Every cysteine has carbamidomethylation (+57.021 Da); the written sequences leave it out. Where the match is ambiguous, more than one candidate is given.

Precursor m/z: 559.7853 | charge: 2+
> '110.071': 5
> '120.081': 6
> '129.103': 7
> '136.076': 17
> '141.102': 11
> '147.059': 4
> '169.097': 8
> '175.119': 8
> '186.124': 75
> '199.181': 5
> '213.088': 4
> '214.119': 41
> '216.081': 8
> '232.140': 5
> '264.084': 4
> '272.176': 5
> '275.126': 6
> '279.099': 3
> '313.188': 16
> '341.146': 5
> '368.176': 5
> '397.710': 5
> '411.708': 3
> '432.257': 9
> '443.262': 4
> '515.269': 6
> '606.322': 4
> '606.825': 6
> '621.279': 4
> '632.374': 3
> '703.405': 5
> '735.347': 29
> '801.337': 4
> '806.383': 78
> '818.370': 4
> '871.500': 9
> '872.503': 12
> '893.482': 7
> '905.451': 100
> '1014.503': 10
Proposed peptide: NVVACE[Methyl]SIGR
Estimated confidence: high
Molecular formula: C45H79N15O16S
Calculated mass: 1117.5550 Da
Mass error: +0.9 ppm
Taxon: Homo sapiens
Residues the ladder does not order: N1-V2, C5-E6, S7-I8
Marked peaks: 905.45 = y8, 806.38 = y7, 186.12 = a2, 214.12 = b2, 735.35 = y6, 313.19 = b3, 432.26 = y4, 175.12 = y1, 368.18 = y6(2+), 232.14 = y2

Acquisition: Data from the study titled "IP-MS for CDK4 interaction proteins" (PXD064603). Sample: Homo sapiens. Experimental condition: strain: HEK-293T; material: cells; genotype: Flag empty vector; treatment: anti-Flag immunoprecipitation; time: 48 h after transfection; extract: Flag M2-agarose pull-down, SDS-PAGE. Proteins were cut into peptides with trypsin. Peptides were fragmented with HCD and the spectra were recorded on Orbitrap Fusion Lumos.